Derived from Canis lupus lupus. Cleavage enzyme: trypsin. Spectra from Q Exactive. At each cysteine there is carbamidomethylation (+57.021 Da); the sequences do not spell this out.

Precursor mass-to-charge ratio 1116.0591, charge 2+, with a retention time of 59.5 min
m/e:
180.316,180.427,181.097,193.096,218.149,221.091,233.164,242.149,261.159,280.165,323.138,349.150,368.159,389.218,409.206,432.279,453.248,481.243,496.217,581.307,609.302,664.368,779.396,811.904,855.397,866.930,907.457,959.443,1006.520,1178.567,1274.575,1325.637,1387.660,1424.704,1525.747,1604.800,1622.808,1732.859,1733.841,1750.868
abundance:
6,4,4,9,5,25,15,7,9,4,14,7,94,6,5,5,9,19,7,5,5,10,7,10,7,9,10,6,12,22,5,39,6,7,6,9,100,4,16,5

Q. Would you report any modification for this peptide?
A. No, none.

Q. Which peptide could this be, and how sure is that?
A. GYFIQPTVFGDVQDTMTIAK, 0.99

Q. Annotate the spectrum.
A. a2+ (193.10), y2+ (218.15), b2+ (221.09), internal FI-CO (233.16), internal IQ (242.15), internal FI (261.16), b3+ (368.16), internal FIQ (389.22), y4+ (432.28), a4+ (453.25), b4+ (481.24), a5+ (581.31), b5+ (609.30), y6+ (664.37), y7+ (779.40), y15++ (811.90), y16-H2O++ (866.93), y8+ (907.46), y9+ (1006.52), y11+ (1178.57), y12+ (1325.64), y13+ (1424.70), y14+ (1525.75), y15-H2O+ (1604.80), y15+ (1622.81), y16-H2O+ (1732.86), y16-NH3+ (1733.84), y16+ (1750.87)

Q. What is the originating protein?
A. aldehyde dehydrogenase (NAD(+)) (A0A8C0TF64), residues 510 to 529 (other genes whose proteins hold it: 2).

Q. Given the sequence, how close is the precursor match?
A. Referenced to the computed m/z of 1116.0563, the error is +2.5 ppm.

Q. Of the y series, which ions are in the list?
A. y2, y4, y6, y7, y8, y9, y11, y12, y13, y14, y15 and y16.